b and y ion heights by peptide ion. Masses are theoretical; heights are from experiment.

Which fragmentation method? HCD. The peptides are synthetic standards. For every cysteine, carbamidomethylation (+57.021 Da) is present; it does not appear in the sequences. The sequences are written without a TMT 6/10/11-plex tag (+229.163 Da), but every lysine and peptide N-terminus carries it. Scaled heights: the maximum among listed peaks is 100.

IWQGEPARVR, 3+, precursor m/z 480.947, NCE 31
175.12 25 y1
274.19 4 y2
299.69 100 y5^2
343.25 19 b1
364.21 1 y6^2
392.72 4 y7^2
430.29 1 y3
456.75 4 y8^2
501.33 4 y4
529.33 19 b2
549.79 19 y9^2
584.33 19 b8^2
598.38 24 y5
633.86 8 b9^2
657.39 13 b3
714.41 28 b4
727.42 1 y6
784.44 6 y7
843.46 34 b5
912.50 2 y8
1011.55 1 b7

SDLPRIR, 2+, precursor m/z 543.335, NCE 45
175.12 70 y1
288.20 12 y2
317.20 13 b1
327.72 8 y5^2
399.74 13 b5^2
432.23 100 b2
541.36 7 y4
545.31 47 b3
642.37 6 b4
654.44 19 y5

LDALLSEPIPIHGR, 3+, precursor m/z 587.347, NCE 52
175.12 18 y1
185.10 3 y3^2
232.14 13 y2
290.17 2 y5^2
343.25 13 b1
369.20 21 y3
458.28 100 b2
482.28 8 y4
529.32 88 b3
579.34 35 y5
642.40 48 b4
692.42 2 y6
755.49 9 b5
789.47 7 y7
842.52 3 b6

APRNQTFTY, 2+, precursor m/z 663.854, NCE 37
182.08 32 y1
283.13 43 y2
301.21 70 b1
334.71 32 b4^2
398.73 23 b5^2
449.26 32 b6^2
522.79 43 b7^2
573.32 58 b8^2
668.40 19 b4
897.51 23 b6
1026.50 100 y8
1044.58 17 b7

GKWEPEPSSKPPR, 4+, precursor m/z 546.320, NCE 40
175.12 22 y1
272.17 4 y2
287.19 4 b1
322.73 10 b2^2
333.20 1 y7^3
363.74 3 y4^2
369.22 23 y3
407.26 3 y5^2
415.77 17 b3^2
450.78 3 y6^2
480.29 78 b4^2
499.30 100 y7^2
528.82 11 b5^2
563.82 4 y8^2
593.34 53 b6^2
605.35 21 b10^3
612.35 35 y9^2
632.70 1 y12^3
641.86 2 b7^2
644.45 2 b2
670.05 10 b12^3
676.87 3 y10^2
685.38 4 b8^2
726.48 2 y4
728.90 4 b9^2
769.91 2 y11^2
813.51 3 y5
900.55 7 y6
959.57 6 b4
997.60 24 y7
1126.64 2 y8
1185.67 2 b6
1223.69 14 y9
1352.74 1 y10

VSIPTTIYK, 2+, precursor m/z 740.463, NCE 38
329.24 47 b1
376.28 33 y1
416.27 100 b2
476.29 1 y6^2
529.35 39 b3
539.34 27 y2
652.42 7 y3
727.46 2 b5
753.47 6 y4
828.50 5 b6
854.52 4 y5
941.59 3 b7
951.57 43 y6
1064.66 2 y7
1104.65 1 b8
1151.69 7 y8